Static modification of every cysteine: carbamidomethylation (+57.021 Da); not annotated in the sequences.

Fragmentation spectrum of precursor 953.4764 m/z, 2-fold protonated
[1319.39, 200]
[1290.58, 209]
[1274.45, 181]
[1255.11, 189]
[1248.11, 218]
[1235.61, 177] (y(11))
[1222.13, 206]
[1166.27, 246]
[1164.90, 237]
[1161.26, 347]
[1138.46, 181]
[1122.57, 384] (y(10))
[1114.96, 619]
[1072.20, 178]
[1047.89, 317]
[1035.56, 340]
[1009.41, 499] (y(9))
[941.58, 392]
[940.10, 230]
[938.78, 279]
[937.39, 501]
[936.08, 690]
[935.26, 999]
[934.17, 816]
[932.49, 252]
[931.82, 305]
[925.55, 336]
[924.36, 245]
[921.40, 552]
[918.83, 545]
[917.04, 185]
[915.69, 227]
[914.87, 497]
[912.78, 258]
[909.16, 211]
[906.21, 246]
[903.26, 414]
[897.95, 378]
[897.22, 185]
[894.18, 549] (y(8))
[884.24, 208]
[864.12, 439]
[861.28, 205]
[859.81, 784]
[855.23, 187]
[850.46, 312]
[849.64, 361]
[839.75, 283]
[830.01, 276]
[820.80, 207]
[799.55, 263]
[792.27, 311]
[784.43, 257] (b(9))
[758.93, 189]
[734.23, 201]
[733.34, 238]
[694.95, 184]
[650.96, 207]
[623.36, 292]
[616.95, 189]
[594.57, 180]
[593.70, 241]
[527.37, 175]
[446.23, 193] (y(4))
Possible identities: {"GDAGLDAALLDEM(+15.99)TASLAR": "90%"}
Share of listed intensity explained: 10%
Observed mass: 1904.938 Da

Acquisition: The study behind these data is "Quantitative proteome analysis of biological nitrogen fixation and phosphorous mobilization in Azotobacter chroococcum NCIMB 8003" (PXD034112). Cells washed in phosphate buffer, sonicated, proteins precipitated with 2D Clean-Up kit, resuspended in urea buffer; label-free LC-MS/MS on Orbitrap Fusion. Sample details: organism: Azotobacter chroococcum; strain: NCIMB 8003; material: cells. Proteolysis: trypsin. Fragmentation by CID; spectra measured on Orbitrap Fusion. Low-resolution MS/MS; allow 0.5 m/z on fragment masses.